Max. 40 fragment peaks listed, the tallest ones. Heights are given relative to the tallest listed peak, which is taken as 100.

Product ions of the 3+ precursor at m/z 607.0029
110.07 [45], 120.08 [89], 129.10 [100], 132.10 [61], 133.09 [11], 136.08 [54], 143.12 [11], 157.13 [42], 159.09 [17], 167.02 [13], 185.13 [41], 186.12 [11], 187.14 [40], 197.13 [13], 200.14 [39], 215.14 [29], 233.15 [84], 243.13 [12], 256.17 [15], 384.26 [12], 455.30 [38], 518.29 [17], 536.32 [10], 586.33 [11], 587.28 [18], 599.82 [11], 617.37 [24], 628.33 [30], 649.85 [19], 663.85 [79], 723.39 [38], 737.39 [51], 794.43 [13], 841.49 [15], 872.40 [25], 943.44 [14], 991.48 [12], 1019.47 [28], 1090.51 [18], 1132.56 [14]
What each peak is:
| m/z | ion |
|---|---|
| 110.07 | H immonium |
| 120.08 | F immonium |
| 132.10 | y1 |
| 136.08 | Y immonium |
| 157.13 | a2 |
| 185.13 | b2 |
| 200.14 | int AK |
| 215.14 | y2-H2O |
| 233.15 | y2 |
| 256.17 | b3 |
| 384.26 | b4 |
| 455.30 | b5 |
| 518.29 | b11^2+ |
| 599.82 | b12^2+ |
| 628.33 | b13^2+ |
| 663.85 | b14^2+ |
| 737.39 | b15^2+ |
| 841.49 | b9 |
Proposed sequence: ALAKAPFAAHGYGAFLTL (prob. 0.99)
PTMs: none; Chemical formula: C88H131N21O21; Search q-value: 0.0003; Protein match: Proteasome subunit beta type-2 (PSMB2, P49721); Position in protein: 123-140; Protein's organism: Homo sapiens; Order not shown by the fragments: A1-L2, P6-A9, H10-G11

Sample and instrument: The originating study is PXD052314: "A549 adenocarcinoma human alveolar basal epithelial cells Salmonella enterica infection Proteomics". Species listed for the study: Escherichia coli and Homo sapiens. The samples were not digested with a protease. Instrument: Orbitrap Exploris 480 (fragmentation by HCD).